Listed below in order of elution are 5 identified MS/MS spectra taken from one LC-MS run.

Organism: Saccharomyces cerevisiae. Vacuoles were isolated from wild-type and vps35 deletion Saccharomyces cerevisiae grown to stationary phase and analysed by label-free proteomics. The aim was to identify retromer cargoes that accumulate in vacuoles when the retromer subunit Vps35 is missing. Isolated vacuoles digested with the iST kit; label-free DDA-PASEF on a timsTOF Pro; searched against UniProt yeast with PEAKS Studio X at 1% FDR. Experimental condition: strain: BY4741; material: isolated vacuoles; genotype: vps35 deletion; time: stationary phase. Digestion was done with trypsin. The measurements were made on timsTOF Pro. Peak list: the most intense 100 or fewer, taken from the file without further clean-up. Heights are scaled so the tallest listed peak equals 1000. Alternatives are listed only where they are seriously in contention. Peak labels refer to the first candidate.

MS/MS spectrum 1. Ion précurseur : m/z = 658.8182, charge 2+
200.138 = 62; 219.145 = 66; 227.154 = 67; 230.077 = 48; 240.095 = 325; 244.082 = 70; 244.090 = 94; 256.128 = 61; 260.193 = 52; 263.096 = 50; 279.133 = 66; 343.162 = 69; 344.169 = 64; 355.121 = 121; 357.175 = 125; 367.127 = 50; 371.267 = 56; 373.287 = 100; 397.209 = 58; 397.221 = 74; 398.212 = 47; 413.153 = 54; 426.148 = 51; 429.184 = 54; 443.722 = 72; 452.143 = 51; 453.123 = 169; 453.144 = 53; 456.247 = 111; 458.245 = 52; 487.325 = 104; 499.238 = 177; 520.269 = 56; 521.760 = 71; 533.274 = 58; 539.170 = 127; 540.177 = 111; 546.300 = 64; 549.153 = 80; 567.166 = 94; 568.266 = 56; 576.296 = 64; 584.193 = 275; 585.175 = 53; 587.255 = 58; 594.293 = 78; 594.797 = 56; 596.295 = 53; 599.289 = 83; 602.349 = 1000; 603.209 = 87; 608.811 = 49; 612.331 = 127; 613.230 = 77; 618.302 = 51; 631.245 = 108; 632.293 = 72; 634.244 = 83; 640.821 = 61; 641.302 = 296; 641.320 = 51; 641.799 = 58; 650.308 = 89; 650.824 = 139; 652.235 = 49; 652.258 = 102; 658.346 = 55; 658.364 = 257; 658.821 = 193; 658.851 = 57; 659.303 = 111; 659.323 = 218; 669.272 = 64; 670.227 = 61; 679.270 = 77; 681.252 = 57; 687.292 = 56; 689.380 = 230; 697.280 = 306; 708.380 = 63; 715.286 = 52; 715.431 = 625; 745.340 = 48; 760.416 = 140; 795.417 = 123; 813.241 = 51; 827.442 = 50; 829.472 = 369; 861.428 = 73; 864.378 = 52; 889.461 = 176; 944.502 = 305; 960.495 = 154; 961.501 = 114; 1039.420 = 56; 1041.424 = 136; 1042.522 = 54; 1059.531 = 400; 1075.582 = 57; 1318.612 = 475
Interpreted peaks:
  260.193 y2
  373.287 y3
  487.325 y4
  602.349 y5
  715.431 y6
  829.472 y7
  944.502 y8
  1059.531 y9
  594.293 y10^2
  715.286 b6
  521.760 y9-17^2
  240.095 b2-18
  355.121 b3-18
  584.193 b5-18
  585.175 b5-17
  697.280 b6-18
  1039.420 b9-18
  687.292 a6
  650.308 prec-17^2
  658.821 prec^2
  343.162 int. DNI
  594.797 y10^2 13C
  659.323 prec^2 13C
Putative peptide: EQDDNIDNLIK
Probability: 0.99
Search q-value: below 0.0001; Source protein: Ubiquitin carboxyl-terminal hydrolase 13 (UBP13, P38187); Measured neutral mass: 1315.622 Da; Order taken from the database: I10-K11

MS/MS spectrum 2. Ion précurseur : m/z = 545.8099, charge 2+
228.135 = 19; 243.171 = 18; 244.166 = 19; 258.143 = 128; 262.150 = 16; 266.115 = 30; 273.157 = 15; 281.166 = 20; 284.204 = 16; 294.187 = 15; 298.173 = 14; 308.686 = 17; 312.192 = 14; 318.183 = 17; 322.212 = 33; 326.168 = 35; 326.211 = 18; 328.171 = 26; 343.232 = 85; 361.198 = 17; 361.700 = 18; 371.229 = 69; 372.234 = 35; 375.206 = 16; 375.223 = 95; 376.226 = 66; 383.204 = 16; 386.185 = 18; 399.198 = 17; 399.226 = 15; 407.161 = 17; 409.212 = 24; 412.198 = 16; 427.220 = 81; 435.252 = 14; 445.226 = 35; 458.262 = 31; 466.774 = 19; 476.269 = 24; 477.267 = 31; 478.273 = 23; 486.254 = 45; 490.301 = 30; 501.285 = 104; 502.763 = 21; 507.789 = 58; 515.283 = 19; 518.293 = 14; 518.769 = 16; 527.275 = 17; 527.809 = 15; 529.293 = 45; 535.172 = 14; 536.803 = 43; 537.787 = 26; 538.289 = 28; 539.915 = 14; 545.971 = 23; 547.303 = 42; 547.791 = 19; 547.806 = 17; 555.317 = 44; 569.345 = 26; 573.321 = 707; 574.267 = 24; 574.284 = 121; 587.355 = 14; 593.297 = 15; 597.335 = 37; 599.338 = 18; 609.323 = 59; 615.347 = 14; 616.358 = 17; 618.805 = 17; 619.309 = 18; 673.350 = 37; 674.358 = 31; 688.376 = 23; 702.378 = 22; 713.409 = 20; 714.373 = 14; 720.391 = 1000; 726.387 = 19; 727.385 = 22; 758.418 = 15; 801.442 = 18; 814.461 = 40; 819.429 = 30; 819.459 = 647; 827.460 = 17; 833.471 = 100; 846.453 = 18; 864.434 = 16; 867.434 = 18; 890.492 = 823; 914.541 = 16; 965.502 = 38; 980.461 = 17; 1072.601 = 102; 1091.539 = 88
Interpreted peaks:
  375.223 y3
  476.269 y4
  573.321 y5
  720.391 y6
  833.471 y7
  890.492 y8
  258.143 b3
  371.229 b4
  518.293 b5
  615.347 b6
  458.262 y4-18
  555.317 y5-18
  702.378 y6-18
  597.335 b6-18
  343.232 a4
  490.301 a5
  587.355 a6
  536.803 prec-18^2
  298.173 int. PTV
  427.220 int. PTVE
  372.234 b4 13C
Putative peptide: SLGIFPTVEK
Probability: 0.99
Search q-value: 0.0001; Source protein: Nuclear protein STH1/NPS1 (STH1, P32597); Measured neutral mass: 1089.605 Da; Order taken from the database: S1-L2, V8-K10

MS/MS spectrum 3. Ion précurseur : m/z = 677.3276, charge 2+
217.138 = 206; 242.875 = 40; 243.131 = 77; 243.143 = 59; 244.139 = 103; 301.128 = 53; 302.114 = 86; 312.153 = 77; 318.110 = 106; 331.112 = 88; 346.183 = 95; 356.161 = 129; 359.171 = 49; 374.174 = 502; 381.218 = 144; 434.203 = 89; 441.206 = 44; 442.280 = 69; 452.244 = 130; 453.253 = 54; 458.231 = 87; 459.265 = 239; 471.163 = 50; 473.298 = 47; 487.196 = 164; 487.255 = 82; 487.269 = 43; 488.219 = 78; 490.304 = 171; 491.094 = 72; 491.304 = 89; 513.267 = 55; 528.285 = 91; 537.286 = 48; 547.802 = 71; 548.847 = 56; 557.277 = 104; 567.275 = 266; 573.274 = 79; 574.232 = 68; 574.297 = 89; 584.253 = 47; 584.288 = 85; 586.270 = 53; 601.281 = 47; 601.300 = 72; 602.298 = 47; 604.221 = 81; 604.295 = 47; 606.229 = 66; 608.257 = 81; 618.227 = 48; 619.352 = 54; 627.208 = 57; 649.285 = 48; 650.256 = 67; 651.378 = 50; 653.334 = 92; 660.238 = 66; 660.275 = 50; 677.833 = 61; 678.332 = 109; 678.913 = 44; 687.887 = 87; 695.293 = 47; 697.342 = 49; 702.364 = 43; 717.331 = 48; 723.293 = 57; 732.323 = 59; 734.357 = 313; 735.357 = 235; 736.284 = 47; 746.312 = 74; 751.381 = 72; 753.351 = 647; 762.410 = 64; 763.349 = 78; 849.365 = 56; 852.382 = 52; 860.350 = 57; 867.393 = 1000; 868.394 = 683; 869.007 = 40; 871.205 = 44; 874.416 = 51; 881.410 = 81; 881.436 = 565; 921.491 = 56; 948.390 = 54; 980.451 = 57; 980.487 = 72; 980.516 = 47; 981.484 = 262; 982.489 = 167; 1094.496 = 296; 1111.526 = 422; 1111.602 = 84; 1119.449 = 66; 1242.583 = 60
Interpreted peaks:
  381.218 y3
  452.244 y4
  567.275 y5
  753.351 y6
  867.393 y7
  434.203 y7^2
  980.487 y8
  1111.526 y9
  243.131 b2
  374.174 b3
  487.255 b4
  601.300 b5
  1094.496 y9-17
  356.161 b3-18
  346.183 a3
  459.265 a4
  359.171 int. MIN
  487.196 int. NWDA
  488.219 int. EMIN
  868.394 y7 13C
Putative peptide: LEMINWDAYAK
Probability: 0.99
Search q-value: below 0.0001; Source protein: Nuclear rim protein 1 (NUR1, Q12066); Measured neutral mass: 1352.641 Da; Order taken from the database: L1-E2, Y9-K11

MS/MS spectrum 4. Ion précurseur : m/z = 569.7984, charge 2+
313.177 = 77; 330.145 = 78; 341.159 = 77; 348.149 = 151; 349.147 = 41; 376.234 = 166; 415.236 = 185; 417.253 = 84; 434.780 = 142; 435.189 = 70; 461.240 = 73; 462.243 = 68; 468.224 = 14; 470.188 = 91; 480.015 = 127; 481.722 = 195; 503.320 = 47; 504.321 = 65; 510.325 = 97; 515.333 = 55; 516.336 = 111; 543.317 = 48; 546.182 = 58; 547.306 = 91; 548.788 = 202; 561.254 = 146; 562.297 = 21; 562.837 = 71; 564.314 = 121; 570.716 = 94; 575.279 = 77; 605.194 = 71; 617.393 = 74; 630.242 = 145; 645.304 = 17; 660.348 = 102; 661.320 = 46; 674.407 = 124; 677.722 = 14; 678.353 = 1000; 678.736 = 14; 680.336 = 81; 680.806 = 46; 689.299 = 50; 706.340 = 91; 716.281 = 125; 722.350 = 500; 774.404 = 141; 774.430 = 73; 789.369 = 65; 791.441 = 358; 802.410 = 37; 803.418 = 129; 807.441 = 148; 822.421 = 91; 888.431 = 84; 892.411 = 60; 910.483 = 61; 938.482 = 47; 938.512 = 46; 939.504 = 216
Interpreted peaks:
  417.253 y3
  564.314 y4
  678.353 y5
  791.441 y6
  938.512 y7
  348.149 b3
  461.240 b4
  575.279 b5
  722.350 b6
  660.348 y5-18
  661.320 y5-17
  774.404 y6-17
  330.145 b3-18
Putative peptide: EAFLNFLER
Probability: 0.99
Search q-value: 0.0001; Source protein: Putative 2-hydroxyacid dehydrogenase YGL185C (YGL185C, P53100); Measured neutral mass: 1137.582 Da; Order taken from the database: E1-A2, L7-R9

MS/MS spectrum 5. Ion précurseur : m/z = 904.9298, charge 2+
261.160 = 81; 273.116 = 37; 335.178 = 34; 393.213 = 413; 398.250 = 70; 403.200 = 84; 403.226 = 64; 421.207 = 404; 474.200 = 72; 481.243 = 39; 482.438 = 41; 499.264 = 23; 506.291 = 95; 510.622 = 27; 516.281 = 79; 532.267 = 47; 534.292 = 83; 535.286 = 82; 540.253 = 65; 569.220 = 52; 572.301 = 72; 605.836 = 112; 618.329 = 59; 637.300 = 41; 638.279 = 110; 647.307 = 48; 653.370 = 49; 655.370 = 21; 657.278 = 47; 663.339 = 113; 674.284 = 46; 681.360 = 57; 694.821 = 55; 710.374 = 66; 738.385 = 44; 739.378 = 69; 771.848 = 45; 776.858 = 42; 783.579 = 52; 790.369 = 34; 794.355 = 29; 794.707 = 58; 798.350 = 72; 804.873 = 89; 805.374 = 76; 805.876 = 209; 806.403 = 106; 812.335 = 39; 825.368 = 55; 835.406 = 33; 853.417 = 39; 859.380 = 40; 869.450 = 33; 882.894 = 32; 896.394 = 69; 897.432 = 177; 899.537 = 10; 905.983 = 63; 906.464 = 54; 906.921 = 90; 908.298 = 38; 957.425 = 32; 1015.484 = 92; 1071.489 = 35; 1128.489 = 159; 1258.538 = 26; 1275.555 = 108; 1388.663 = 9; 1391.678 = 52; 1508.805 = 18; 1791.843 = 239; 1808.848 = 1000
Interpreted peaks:
  403.226 y3
  532.267 y4
  647.307 y5
  794.355 y6
  957.425 y7
  1071.489 y8
  1128.489 y9
  1275.555 y10
  638.279 y10^2
  1388.663 y11
  694.821 y11^2
  804.873 y13^2
  421.207 b4
  534.292 b5
  681.360 b6
  738.385 b7
  1015.484 b9
  273.116 y2-17
  1258.538 y10-17
  403.200 b4-18
  516.281 b5-18
  663.339 b6-18
  835.406 b8-17
  393.213 a4
  506.291 a5
  896.394 prec-17^2
  1808.848 prec
  481.243 int. GYLF
  805.374 y13^2 13C
Putative peptide: SLGYLFGNYFDELDR
Probability: 0.99
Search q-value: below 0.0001; Source protein: Very long-chain fatty acid transport protein (FAT1, P38225); Measured neutral mass: 1807.845 Da; Order taken from the database: S1-L2, G3-Y4, L13-R15